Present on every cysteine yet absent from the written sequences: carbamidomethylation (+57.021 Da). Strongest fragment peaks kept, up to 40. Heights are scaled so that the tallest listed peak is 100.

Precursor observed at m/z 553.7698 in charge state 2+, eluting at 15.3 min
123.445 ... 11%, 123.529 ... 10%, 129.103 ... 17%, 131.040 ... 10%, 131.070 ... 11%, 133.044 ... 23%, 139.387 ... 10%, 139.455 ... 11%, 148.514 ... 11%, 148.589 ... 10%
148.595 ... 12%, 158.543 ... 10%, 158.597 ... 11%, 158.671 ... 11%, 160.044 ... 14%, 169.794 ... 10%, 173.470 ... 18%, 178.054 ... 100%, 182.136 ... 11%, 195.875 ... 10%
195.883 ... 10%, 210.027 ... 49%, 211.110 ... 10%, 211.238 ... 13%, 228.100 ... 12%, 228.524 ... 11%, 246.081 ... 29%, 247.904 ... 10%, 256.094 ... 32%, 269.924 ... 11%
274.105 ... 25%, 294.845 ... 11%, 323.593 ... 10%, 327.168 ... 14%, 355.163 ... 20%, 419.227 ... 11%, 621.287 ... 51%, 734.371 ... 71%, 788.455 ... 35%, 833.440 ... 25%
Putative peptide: DGTVLSDTNGK [90%]
Chemical formula: C44H75N13O20
Calculated monoisotopic mass: 1105.5251 Da
Error: -0.1 ppm
Bonds covered: 4 of 10
Measured neutral mass: 1105.525 Da
Ion assignments: 129.103 (y1-H2O) | 256.094 (b3-H2O) | 274.105 (b3) | 355.163 (b4-H2O) | 419.227 (y4) | 621.287 (y6) | 734.371 (y7) | 833.440 (y8)

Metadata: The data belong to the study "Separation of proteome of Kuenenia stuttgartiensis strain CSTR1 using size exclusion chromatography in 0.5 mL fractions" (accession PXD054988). Organism of origin: Candidatus Kuenenia stuttgartensis. Sample conditions: run type: fraction series; strain: CSTR1; material: cell extract; extract: size exclusion fraction F18 (0.5 mL); fraction: F18. The peptides come from proteins digested with trypsin. The fragmentation method was HCD, and the measurements were made on Orbitrap Fusion.